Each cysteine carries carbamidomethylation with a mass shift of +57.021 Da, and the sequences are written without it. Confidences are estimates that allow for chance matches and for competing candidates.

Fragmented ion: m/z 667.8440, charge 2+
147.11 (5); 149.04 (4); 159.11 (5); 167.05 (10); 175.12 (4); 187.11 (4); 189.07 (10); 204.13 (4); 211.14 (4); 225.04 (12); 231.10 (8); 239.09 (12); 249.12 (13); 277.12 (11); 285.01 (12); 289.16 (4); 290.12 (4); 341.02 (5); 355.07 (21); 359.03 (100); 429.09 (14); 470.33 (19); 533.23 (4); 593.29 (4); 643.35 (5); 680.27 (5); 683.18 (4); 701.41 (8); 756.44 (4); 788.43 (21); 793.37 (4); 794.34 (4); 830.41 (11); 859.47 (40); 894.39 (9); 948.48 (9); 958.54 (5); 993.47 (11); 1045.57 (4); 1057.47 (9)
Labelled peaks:
859.47,y8
788.43,y7
470.33,y4
189.07,b2
1057.47,b11-H2O
701.41,y6
958.54,y9
147.11,y1
1045.57,y10
290.12,b3
Match: MGTSVASACPILK
ID confidence: 99%
Runners-up: none
Mods: only the fixed ones
Formula: C56H99N15O18S2
Matched intensity: 28%
Cleavages seen: 8 of 12
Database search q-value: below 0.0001
Source protein: Lipoprotein (Bd0735, Q6MPV5)
Taxon: Bdellovibrio bacteriovorus
Residues whose order the peaks leave open: M1-G2, A8-C9, P10-L12

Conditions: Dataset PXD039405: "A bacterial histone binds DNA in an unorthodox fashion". Conditions of this sample: organism: Bdellovibrio bacteriovorus; material: cells; extract: whole cell extract; method: Q Exactive, HCD, 120 min gradient. The enzyme used for digestion was trypsin. Precursors were fragmented using HCD.